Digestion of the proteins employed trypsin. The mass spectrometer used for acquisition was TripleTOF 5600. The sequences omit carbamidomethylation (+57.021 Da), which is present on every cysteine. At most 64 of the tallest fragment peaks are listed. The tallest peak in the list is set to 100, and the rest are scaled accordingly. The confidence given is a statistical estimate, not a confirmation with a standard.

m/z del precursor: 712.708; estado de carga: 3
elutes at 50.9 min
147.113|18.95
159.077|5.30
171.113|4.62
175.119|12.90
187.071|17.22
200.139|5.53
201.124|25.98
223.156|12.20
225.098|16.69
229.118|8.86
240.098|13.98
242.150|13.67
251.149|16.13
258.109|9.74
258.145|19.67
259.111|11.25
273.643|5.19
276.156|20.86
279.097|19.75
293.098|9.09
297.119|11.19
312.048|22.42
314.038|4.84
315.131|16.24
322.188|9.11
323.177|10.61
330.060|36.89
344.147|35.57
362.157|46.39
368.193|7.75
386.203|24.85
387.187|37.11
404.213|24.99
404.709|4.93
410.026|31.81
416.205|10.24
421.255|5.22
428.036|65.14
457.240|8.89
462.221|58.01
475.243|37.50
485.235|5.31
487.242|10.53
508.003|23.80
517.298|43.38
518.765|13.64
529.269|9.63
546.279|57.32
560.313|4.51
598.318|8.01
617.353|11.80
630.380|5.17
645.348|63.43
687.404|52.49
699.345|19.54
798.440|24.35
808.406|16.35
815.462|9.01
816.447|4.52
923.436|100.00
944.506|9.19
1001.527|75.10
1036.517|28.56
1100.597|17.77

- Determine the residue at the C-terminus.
  Lysine (K).

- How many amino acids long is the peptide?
  19 residues in total.

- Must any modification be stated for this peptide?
  No modification to report.

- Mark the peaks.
  * 147.113 = y1
* 159.077 = GE-CO internal
* 171.113 = AV internal
* 187.071 = GE internal
* 223.156 = HI-CO internal
* 225.098 = b2
* 229.118 = b4-H2O++
* 240.098 = EQ-H2O internal
* 242.150 = LQ internal
* 251.149 = HI internal
* 258.109 = EQ internal
* 258.145 = y2-H2O
* 273.643 = b5++
* 276.156 = y2
* 279.097 = YD internal
* 297.119 = GEQ-H2O internal
* 315.131 = GEQ internal
* 322.188 = HIA internal
* 323.177 = b6++
* 344.147 = b3-H2O
* 362.157 = b3
* 386.203 = y3-H2O
* 387.187 = y3-NH3
* 404.213 = y3
* 404.709 = b7++
* 421.255 = HIAV internal
* 462.221 = b8++
* 475.243 = b4
* 517.298 = y4
* 518.765 = b9++
* 546.279 = b5
* 617.353 = a6
* 630.380 = y5
* 645.348 = b6
* 687.404 = y6
* 798.440 = y7-NH3
* 808.406 = b7
* 815.462 = y7
* 923.436 = b8
* 944.506 = y8
* 1001.527 = y9
* 1036.517 = b9
* 1100.597 = y10

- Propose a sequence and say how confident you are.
  1) SHHIAVYDIVGEQGLLQEK [near certain]

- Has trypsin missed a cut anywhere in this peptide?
  No.

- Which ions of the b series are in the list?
  b2, b3, b4, b5, b6, b7, b8 and b9.

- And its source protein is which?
  6-phosphogluconolactonase (pgl, A6T6J6), residues 296 to 314.

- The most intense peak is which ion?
  Ion: b8. m/z: 923.436. Corresponds to the first 8 residues (SHHIAVYD), charge 1+.